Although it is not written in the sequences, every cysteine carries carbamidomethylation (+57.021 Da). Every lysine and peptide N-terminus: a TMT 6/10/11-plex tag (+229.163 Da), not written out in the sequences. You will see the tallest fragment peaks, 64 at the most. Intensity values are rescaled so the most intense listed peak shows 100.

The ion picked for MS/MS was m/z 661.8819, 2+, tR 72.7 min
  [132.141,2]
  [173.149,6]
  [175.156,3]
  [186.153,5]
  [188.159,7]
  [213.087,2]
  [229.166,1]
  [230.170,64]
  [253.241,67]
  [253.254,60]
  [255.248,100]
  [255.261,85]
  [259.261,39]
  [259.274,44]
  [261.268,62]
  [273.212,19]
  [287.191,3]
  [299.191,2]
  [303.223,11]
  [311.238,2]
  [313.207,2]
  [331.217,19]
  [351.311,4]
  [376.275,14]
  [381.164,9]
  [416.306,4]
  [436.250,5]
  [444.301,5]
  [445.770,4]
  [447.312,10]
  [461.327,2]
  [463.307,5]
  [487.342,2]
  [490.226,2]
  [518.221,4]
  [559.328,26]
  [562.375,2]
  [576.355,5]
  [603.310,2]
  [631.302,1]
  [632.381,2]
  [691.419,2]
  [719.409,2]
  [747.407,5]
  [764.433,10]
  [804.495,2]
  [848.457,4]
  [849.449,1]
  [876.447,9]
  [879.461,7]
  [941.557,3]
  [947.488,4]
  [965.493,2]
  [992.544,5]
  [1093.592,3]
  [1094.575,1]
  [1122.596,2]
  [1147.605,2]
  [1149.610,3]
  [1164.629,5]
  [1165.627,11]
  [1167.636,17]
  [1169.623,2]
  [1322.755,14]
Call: TLDTSEAK 0.99
PTMs: only the fixed ones
Formula: C51[13C]8H101N11[15N]2O20
Precursor mass error: -0.2 ppm
Explained intensity: 27%
Bond coverage: 6 of 7
Source protein: UDP-glucose:glycoprotein glucosyltransferase (MGAL_10B055210, A0A8B6CDP2)
What each peak is:
  230.170 intact tag
  559.328 b_3
  331.217 b_1
  376.275 y_1
  1322.755 p
  303.223 a_1
  764.433 y_5
  447.312 y_2
  876.447 b_6
  879.461 y_6
  992.544 y_7
  747.407 b_5
  576.355 y_3
  444.301 b_2
  848.457 a_6
  947.488 b_7
  416.306 a_2
  719.409 a_5

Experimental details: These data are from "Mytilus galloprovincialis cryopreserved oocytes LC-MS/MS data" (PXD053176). Taxon: Mytilus galloprovincialis. Sample details: material: oocytes; multiplexed conditions: seawater control, DMSO 1.5 M, ethylene glycol 1.5 M, each cryoprotectant with flash freezing or monitored slow freezing; fraction: 3. Proteins were cut into peptides with trypsin. Instrument | LTQ Orbitrap Elite.